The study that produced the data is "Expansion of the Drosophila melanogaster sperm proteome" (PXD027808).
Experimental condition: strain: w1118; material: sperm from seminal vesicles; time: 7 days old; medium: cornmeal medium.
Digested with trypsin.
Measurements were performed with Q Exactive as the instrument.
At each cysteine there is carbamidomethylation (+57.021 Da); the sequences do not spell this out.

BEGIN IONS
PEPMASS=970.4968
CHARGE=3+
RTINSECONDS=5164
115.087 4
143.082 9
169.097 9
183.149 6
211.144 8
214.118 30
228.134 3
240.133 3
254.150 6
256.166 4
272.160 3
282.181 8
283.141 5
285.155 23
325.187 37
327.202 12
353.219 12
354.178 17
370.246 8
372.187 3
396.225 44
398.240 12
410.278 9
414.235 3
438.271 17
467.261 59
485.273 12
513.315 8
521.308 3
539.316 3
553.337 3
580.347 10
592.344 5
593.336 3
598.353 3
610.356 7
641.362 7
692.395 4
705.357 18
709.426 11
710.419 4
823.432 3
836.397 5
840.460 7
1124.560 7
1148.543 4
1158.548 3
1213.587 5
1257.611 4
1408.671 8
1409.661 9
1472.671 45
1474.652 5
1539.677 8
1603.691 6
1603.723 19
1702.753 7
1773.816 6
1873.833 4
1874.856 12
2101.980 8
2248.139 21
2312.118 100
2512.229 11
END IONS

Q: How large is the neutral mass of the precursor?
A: With 1.00728 as the proton mass, (m/z − 1.00728) × 3 = 2908.469 Da.

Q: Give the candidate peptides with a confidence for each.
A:
#1 AAAALSLPLNITAVMPLCEHMPSGM(+15.99)AVK	near certain, 98%

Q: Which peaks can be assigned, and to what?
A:
ion	m/z
a2	115.087
b2	143.082
LP-CO internal	183.149
LP internal	211.144
b3	214.118
LN internal	228.134
ALS-H2O internal	254.150
AAL internal	256.166
ALS internal	272.160
b4	285.155
PLN internal	325.187
AAAL internal	327.202
a5	370.246
b5	398.240
LPLN internal	438.271
b6-H2O	467.261
b6	485.273
PLNIT internal	539.316
b7-H2O	580.347
b7	598.353
PLNITA internal	610.356
y7-CH4SO	641.362
y7	705.357
y8	836.397
y13-CH4SO	1408.671
y13	1472.671
y14	1603.723
y15	1702.753
y16	1773.816
y17	1874.856
y19	2101.980
y21	2312.118
y23	2512.229